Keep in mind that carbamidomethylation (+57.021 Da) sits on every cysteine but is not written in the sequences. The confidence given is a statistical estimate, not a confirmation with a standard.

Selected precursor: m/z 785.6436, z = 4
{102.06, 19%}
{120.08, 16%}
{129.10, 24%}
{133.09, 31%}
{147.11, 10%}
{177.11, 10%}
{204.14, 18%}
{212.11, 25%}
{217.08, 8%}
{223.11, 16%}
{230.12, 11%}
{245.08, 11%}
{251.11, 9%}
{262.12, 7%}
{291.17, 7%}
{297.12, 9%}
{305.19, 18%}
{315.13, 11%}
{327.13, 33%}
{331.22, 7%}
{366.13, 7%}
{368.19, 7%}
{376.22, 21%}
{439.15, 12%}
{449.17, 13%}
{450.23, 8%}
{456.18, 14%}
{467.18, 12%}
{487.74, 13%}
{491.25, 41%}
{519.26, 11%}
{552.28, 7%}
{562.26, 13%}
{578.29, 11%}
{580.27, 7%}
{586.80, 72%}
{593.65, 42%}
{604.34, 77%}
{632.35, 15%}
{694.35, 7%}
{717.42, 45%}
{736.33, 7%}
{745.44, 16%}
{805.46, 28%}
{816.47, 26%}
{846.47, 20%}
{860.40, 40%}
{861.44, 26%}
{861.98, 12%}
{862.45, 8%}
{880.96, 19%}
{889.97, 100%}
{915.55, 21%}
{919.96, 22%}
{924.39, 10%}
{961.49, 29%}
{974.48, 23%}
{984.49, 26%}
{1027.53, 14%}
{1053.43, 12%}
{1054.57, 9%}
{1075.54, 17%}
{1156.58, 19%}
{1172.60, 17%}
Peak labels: 147.11 (y(1) +K), 204.14 (y(2) +G), 305.19 (y(3) +T), 376.22 (y(4) +A), 491.25 (y(5) +D), 604.34 (y(6) +I), 717.42 (y(7) +I), 846.47 (y(8) +E), 961.49 (y(9) +D), 1075.54 (y(10) +N), 1172.60 (y(11) +P), 586.80 (y(11)++), 262.12 (b(2) +FN), 519.26 (b(4) +KE), 632.35 (b(5) +I), 745.44 (b(6) +L), 816.47 (b(7) +A), 915.55 (b(8) +V), 862.45 (b(15)++), 919.96 (b(16)++ +D), 984.49 (b(17)++ +E), 129.10 (y(1)-H2O), 578.29 (y(11)-NH3++), 212.11 (int. PN), 217.08 (int. TD), 230.12 (int. ATG), 245.08 (int. DE), 327.13 (int. PND), 456.18 (int. DEPN), 102.06 (immonium E), 120.08 (immonium F)
Suggested sequence: FNKEILAVGEMKDFTDEPNDEIIDATGK
P(correct): 99%
Modifications: none
Formula: C137H215N33O49S
Calculated monoisotopic mass: 3138.5067 Da
Precursor error: +12.3 ppm
Explained intensity: 56%
Cleavages seen: 19 of 27
Protein match: N-acetylglucosamine-6-phosphate deacetylase (nagA, A0A2R7ZXS8)
Species: Carnobacterium divergens
Observed mass: 3138.545 Da

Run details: The sample: material: bacterial cells; medium: meat simulation medium; time: exponential growth phase. Protease for the digest: trypsin. Which instrument and fragmentation? Q Exactive HF-X and HCD.